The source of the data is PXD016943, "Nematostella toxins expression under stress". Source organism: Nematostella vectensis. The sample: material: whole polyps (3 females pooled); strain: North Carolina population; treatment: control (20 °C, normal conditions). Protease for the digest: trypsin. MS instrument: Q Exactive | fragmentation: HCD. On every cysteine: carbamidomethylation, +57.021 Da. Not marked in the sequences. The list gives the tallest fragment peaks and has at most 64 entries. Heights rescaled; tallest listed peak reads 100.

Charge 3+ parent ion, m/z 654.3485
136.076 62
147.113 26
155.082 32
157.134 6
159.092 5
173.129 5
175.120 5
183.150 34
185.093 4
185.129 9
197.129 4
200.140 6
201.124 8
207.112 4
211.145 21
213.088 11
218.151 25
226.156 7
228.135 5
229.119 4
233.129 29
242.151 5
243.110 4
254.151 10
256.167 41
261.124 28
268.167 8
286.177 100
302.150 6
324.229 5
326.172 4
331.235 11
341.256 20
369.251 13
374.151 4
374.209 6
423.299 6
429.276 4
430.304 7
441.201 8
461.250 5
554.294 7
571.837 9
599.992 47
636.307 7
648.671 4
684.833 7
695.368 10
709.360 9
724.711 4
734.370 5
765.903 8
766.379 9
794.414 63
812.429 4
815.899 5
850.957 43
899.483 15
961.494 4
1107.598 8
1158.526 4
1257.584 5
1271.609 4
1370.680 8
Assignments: 147.113 y1, 218.151 y2, 331.235 y3, 430.304 y4, 571.837 y10 2+, 709.360 y12 2+, 765.903 y13 2+, 794.414 y14 2+, 850.957 y15 2+, 899.483 y16 2+, 599.992 y16 3+, 261.124 b2, 374.209 b3, 815.899 b14 2+, 200.140 y2-H2O, 201.124 y2-NH3, 233.129 a2, 648.671 parent-NH3 3+, 157.134 internal AI-CO, 183.150 internal PL-CO, 185.129 internal AI, 211.145 internal PL, 229.119 internal EV, 268.167 internal PLG, 136.076 immonium Y
Matches: {"YPLGLCDAIRNEEVLAK": 0.99}
Theoretical neutral mass: 1960.0088 Da; Mass error: +7.6 ppm; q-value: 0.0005; Precursor neutral mass: 1960.024 Da